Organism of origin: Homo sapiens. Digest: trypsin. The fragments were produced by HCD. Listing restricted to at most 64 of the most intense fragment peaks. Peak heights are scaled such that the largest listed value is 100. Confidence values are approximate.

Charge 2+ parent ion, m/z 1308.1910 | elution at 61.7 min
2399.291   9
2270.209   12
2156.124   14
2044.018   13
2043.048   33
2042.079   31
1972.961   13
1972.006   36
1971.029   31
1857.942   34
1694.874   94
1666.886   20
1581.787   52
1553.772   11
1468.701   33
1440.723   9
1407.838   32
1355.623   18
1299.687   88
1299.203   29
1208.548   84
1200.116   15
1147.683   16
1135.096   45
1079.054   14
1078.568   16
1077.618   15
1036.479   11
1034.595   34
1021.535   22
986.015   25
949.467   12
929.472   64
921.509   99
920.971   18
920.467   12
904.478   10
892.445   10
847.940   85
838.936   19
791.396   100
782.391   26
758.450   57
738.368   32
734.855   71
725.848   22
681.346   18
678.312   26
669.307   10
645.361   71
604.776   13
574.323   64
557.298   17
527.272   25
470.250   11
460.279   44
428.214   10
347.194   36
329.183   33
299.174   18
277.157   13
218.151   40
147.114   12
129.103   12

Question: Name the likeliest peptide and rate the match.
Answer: RAAGGGGPGGPGGSGDFLLIYLANLEAK (99%)

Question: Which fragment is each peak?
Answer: 147.114: y1; 218.151: y2; 347.194: y3; 460.279: y4; 574.323: y5; 645.361: y6; 758.450: y7; 921.509: y8; 1034.595: y9; 1147.683: y10; 1407.838: y12; 470.250: b6; 527.272: b7; 681.346: b9; 738.368: b10; 892.445: b12; 949.467: b13; 1208.548: b16; 604.776: b16++; 1355.623: b17; 678.312: b17++; 1468.701: b18; 734.855: b18++; 1581.787: b19; 791.396: b19++; 1694.874: b20; 847.940: b20++; 1857.942: b21; 929.472: b21++; 1971.029: b22; 986.015: b22++; 1021.535: b23++; 1135.096: b25++; 129.103: y1-H2O; 329.183: y3-H2O; 557.298: y5-NH3; 904.478: y8-NH3; 669.307: b17-H2O++; 725.848: b18-H2O++; 782.391: b19-H2O++; 838.936: b20-H2O++; 920.467: b21-H2O++; 1666.886: a20; 1299.687: parent-NH3++; 277.157: internal IY; 299.174: internal LAN; 428.214: internal ANLE; 920.971: b21-H2O++ isotope

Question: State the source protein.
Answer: E3 ubiquitin-protein ligase CBL-C (CBLC, Q9ULV8), residues 63 to 90.

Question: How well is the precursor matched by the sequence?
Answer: Theory gives m/z 1308.1825; the error is then +6.5 ppm.

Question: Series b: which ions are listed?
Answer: b6, b7, b9, b10, b12, b13, b16, b17, b18, b19, b20, b21, b22, b23 and b25.